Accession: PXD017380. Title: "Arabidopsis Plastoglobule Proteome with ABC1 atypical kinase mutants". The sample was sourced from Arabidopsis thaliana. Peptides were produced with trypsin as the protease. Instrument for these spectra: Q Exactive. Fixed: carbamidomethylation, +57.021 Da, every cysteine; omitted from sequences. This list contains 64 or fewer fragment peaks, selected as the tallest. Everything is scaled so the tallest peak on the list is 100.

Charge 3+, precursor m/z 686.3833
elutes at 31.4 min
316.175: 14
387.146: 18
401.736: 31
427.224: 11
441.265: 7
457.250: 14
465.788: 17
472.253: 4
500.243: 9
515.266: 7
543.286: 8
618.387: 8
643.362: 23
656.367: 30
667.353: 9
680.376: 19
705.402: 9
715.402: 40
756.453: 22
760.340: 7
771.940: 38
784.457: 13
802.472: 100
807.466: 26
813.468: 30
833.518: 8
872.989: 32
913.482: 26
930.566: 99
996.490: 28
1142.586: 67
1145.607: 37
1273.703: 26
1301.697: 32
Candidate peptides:
  QAIMAIGVDDIPSKETLKK (good, 90%)
PTMs: none
Chemical formula: C90H157N23O29S
Precursor mass error: +2.1 ppm
Explained intensity: 49%
Bond coverage: 8 of 18
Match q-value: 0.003
Neutral mass: 2056.128 Da
Explained peaks:
y5: 618.39
y7: 833.52
y8: 930.57
y8 2+: 465.79
y11: 1273.70
y13 2+: 715.40
y14 2+: 771.94
y15 2+: 807.47
y16 2+: 872.99
b5: 515.27
b8: 784.46
b7-H2O: 667.35
b10-H2O: 996.49
a8: 756.45
prec-H2O 3+: 680.38
internal PSKETL: 656.37